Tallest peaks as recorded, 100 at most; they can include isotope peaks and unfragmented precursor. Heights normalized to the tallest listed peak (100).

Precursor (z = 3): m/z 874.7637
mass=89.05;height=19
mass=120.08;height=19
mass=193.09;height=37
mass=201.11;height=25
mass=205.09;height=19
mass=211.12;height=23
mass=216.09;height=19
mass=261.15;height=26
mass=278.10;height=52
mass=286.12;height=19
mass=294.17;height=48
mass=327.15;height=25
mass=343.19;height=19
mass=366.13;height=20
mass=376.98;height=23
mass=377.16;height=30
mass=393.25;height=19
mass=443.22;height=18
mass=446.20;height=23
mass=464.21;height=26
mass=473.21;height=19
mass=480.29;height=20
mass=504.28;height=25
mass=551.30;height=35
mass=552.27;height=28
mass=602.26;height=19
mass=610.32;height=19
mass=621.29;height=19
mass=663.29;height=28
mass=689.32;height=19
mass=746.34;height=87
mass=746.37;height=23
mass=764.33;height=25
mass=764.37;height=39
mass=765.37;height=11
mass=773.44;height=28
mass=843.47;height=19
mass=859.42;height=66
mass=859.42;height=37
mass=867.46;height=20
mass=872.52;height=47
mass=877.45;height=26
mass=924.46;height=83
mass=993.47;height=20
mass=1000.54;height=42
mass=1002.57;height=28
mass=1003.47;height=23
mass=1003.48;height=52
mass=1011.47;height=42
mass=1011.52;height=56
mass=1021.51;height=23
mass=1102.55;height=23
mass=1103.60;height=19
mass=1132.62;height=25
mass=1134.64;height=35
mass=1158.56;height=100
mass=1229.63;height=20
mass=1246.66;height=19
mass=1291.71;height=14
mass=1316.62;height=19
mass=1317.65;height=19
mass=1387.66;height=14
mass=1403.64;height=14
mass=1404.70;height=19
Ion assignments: y11 at 1158.56, b7-H2O at 746.34, y9 at 924.46, y10 at 1011.52, b10-H2O at 1003.48, b7 at 764.37, b8-H2O at 859.42, b4 at 464.21, b8 at 877.45, b10 at 1021.51, b11-H2O at 1102.55, b4-H2O at 446.20, y4 at 480.29, y8 at 867.46, y12 at 1229.63, y3 at 393.25, b7 isotope at 765.37
Peptide call: [+57.0215]-YGVSAQTIGSVVSSAFSGTSQASVFK
Confidence: long shot, 35%
Alternative assignments: -

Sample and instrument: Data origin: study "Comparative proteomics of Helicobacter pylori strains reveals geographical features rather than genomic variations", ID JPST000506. Experimental condition: organism: Helicobacter pylori. Digestion enzyme: trypsin.